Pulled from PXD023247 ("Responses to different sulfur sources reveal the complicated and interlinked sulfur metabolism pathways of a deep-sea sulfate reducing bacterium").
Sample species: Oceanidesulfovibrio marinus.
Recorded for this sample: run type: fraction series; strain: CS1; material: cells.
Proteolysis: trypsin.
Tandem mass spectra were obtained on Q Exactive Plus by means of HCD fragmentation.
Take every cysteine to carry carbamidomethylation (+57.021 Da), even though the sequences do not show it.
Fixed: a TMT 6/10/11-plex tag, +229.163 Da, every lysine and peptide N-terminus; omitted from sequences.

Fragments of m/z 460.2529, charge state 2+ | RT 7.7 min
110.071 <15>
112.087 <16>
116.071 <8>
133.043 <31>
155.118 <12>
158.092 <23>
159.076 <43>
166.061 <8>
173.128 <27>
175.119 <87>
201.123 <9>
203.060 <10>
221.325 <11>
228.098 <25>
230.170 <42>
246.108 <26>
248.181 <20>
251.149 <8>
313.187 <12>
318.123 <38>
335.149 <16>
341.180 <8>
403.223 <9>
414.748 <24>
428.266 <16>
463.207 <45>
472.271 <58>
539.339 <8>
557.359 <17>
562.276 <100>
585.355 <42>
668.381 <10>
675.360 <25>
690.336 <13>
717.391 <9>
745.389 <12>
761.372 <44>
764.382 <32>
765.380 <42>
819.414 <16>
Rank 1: GAVGACR
Confidence: 90%
Not ruled out: -
PTMs: only the fixed ones
Calculated mass: 918.4908 Da
Share of listed intensity explained: 47%
Backbone bonds with an ion: 4 of 6
Organism: Oceanidesulfovibrio marinus
Measured neutral mass: 918.491 Da
Cleavage: one end was not made by the enzyme
Stretches of unproven order: G1-A2, G4-A5
Fragment ions:
* 112.087 = imm. R-NH3
* 133.043 = imm. C(cam)
* 158.092 = y1-NH3
* 175.119 = y1
* 230.170 = whole tag
* 318.123 = y2-NH3
* 335.149 = y2
* 463.207 = y4
* 557.359 = a5
* 562.276 = y5
* 585.355 = b5
* 717.391 = a6
* 745.389 = b6